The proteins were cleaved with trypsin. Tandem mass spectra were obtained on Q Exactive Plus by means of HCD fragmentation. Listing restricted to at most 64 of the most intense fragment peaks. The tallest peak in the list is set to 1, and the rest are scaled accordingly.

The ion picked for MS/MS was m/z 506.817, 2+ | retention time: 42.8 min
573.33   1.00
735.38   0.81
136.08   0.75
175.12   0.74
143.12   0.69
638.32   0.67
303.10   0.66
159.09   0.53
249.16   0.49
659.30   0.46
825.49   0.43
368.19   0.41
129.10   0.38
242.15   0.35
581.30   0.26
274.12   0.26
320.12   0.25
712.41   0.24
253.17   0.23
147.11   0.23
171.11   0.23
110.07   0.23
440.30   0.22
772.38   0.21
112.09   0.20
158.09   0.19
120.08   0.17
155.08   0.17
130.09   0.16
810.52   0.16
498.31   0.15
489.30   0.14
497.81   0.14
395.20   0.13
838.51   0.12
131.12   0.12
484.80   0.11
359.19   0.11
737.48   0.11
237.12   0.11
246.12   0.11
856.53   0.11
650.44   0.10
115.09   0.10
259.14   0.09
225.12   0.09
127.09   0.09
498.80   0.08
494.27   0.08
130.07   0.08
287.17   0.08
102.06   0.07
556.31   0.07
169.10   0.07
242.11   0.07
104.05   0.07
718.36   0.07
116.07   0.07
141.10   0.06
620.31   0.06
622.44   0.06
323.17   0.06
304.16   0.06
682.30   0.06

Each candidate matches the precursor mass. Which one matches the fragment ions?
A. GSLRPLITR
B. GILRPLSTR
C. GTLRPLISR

B
Matched b and y ion counts: 2 for A, 7 for B and 2 for C.

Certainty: secure, 99%
Peak identities: 573.33 = y(5), 175.12 = y(1), 143.12 = a(2), 825.49 = y(7)-NH3, 712.41 = y(6)-NH3, 171.11 = b(2), 440.30 = b(4), 112.09 = imm. R-NH3, 158.09 = y(1)-NH3, 810.52 = a(8), 498.31 = p-H2O 2+ M+1, 497.81 = p-H2O 2+, 838.51 = b(8), 650.44 = b(6), 259.14 = y(2)-NH3, 287.17 = y(5) 2+, 556.31 = y(5)-NH3, 622.44 = a(6)